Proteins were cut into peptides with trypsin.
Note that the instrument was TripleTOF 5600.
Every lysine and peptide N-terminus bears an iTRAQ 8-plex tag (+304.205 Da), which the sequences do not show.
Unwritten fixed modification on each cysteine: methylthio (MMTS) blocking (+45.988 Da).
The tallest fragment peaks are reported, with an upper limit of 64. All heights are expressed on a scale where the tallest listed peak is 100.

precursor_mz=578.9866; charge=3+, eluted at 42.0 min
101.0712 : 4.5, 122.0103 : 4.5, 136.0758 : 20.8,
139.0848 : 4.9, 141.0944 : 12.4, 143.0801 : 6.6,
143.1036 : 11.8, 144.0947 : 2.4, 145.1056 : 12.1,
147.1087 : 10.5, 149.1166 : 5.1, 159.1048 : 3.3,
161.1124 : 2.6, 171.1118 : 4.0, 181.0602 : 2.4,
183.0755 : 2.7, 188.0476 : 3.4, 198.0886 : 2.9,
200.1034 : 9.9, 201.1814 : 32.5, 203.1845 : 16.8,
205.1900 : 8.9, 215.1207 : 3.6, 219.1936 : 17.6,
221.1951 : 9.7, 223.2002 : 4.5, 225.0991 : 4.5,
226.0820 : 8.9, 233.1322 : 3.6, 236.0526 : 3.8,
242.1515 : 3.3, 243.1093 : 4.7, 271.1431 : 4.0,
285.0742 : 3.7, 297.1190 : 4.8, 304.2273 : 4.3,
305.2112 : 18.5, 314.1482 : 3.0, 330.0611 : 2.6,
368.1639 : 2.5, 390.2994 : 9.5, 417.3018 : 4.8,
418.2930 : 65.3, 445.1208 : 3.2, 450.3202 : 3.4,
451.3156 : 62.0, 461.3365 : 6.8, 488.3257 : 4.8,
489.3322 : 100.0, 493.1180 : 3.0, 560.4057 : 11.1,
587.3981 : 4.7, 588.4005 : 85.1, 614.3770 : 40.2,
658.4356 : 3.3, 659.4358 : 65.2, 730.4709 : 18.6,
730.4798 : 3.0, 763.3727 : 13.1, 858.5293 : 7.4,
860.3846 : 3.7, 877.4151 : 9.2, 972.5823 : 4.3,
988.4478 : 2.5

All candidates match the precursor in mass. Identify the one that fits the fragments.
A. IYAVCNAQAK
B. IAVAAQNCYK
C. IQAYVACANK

B, i.e. IAVAAQNCYK. How many b and y ions does each candidate match? 2 for A, 11 for B and 2 for C.

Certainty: secure, 99%
Annotation:
  451.3156 y(1)+
  614.3770 y(2)+
  763.3727 y(3)+
  877.4151 y(4)+
  418.2930 b(1)+
  489.3322 b(2)+
  588.4005 b(3)+
  659.4358 b(4)+
  730.4798 b(5)+
  858.5293 b(6)+
  972.5823 b(7)+
  860.3846 y(4)-NH3+
  988.4478 y(5)-NH3+
  390.2994 a(1)+
  461.3365 a(2)+
  560.4057 a(3)+
  143.0801 AA internal
  171.1118 AV internal
  200.1034 AQ internal
  243.1093 QN internal
  101.0712 immonium Q
  136.0758 immonium Y
  305.2112 cleaved tag